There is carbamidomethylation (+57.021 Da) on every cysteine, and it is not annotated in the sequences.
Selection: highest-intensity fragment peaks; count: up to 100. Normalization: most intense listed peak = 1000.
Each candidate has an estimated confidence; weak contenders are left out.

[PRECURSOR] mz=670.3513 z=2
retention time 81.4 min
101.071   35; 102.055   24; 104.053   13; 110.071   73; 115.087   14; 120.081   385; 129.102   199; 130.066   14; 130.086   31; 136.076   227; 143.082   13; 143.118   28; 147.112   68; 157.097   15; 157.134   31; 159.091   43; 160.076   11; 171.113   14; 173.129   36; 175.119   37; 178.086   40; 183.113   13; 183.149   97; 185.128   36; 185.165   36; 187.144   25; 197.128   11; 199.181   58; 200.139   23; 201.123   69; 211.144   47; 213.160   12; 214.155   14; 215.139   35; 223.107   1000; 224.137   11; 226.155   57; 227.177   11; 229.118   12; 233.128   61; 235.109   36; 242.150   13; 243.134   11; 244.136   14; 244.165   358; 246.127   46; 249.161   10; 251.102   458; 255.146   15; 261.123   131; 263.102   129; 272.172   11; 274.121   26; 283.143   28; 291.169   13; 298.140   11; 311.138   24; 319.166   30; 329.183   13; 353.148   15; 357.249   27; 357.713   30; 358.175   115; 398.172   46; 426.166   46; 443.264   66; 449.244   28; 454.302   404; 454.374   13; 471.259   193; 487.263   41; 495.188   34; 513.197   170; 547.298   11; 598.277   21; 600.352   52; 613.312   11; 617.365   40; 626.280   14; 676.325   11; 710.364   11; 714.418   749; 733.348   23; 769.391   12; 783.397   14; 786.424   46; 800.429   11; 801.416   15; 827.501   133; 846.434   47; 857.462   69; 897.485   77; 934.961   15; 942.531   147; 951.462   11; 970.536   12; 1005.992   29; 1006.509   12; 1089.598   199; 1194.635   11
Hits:
1) SYFDIPYPLPK, 99%
PTMs: none
Elemental formula: C67H94N12O17
Share of listed intensity explained: 78%
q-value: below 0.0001
Measured neutral mass: 1338.688 Da
Residues the ladder does not order: S1-Y2
Assignments:
120.081  Imm-F
129.102  y1-H2O+
130.086  y1-NH3+
136.076  Imm-Y
147.112  y1+
183.149  int. IP-CO
201.123  int. DI-CO
211.144  int. IP
223.107  a2+
226.155  y2-H2O+
229.118  int. DI
233.128  int. PY-CO
235.109  int. FD-CO
244.165  y2+
251.102  b2+
261.123  int. PY
263.102  int. FD
283.143  int. YF-CO
311.138  int. YF
357.249  y3+
357.713  y6++
358.175  int. PYP
398.172  b3+
426.166  int. YFD
454.302  y4+
471.259  int. IPYP
495.188  b4-H2O+
513.197  b4+
617.365  y5+
626.280  b5+
714.418  y6+
827.501  y7+
942.531  y8+
1089.598  y9+

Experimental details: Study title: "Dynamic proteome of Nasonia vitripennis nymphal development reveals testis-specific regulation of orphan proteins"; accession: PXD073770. Sample organism: Nasonia vitripennis. Protease used: trypsin. Spectrometer: Q Exactive HF.